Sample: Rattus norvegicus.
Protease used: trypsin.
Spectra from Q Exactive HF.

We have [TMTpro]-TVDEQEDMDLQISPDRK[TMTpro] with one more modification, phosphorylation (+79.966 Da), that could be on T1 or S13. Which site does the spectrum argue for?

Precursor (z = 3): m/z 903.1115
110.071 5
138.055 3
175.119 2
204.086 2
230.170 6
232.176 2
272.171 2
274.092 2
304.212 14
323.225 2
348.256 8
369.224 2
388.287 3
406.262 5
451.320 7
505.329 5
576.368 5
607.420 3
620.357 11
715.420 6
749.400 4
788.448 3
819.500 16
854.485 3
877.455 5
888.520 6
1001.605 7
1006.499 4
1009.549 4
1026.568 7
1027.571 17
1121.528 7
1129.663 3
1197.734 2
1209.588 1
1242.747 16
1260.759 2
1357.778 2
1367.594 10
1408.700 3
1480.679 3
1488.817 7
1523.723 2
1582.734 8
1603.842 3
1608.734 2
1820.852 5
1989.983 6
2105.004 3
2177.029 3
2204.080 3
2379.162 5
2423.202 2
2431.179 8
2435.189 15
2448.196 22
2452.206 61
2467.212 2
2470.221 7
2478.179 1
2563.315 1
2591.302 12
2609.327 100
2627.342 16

The site turns out to be S13: [TMTpro]-TVDEQEDMDLQIS[Phospho]PDRK[TMTpro]. The site that agrees with b3 at 620.357, b7 at 1121.528 and b9 at 1367.594 is S13 and not T1.

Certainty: 99%
Annotation: 304.212 = y2²⁺; 406.262 = b1; 451.320 = y1; 505.329 = b2; 607.420 = y2; 620.357 = b3; 749.400 = b4; 819.500 = y4; 877.455 = b5; 888.520 = y5-H3PO4; 1001.605 = y6-H3PO4; 1006.499 = b6; 1121.528 = b7; 1129.663 = y7-H3PO4; 1242.747 = y8-H3PO4; 1357.778 = y9-H3PO4; 1367.594 = b9; 1480.679 = b10; 1488.817 = y10-H3PO4; 1603.842 = y11-H3PO4; 1608.734 = b11; 1989.983 = y14-H3PO4; 2105.004 = y15-H3PO4; 2204.080 = y16-H3PO4